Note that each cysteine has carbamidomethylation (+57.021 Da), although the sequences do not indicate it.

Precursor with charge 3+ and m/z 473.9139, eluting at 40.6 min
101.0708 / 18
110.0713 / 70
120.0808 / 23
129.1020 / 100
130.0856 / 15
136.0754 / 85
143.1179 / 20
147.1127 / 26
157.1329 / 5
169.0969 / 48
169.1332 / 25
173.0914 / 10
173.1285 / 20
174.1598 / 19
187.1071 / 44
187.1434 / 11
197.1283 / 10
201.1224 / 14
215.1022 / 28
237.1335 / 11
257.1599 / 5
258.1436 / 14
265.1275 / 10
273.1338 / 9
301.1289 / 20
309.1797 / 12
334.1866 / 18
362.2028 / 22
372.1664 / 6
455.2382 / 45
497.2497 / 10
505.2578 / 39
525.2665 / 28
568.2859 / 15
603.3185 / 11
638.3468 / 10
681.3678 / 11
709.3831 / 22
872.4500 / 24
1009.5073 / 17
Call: VDPVHYAIYSQK (confidence 0.99)
Modified residues: none | Chemical formula: C66H98N16O19 | Precursor error: +0.3 ppm | Matched intensity: 76% | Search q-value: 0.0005 | Neutral mass: 1418.720 Da | Order not fixed by the main ion series: V1-D2, P3-V4, S10-Q11
Matched peaks: 129.10 [y(1)-H2O], 136.08 [immonium Y], 110.07 [immonium H], 187.11 [a(2)], 505.26 [y(8)^2], 525.27 [y(4)], 215.10 [b(2)], 147.11 [y(1)], 169.13 [int PV-CO], 872.45 [y(7)], 362.20 [y(3)], 709.38 [y(6)], 301.13 [int HY], 101.07 [immonium Q], 334.19 [int PVH], 1009.51 [y(8)], 568.29 [int PVHYA], 130.09 [y(1)-NH3], 258.14 [y(2)-NH3], 681.37 [int PVHYAI], 603.32 [y(10)^2], 237.13 [int VH], 497.25 [int PVHY], 173.09 [y(3)-NH3^2], 638.35 [y(5)], 197.13 [int PV], 273.13 [int HY-CO], 372.17 [int HYA], 257.16 [y(2)-H2O]

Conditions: The digest was prepared with trypsin. MS used: Q Exactive.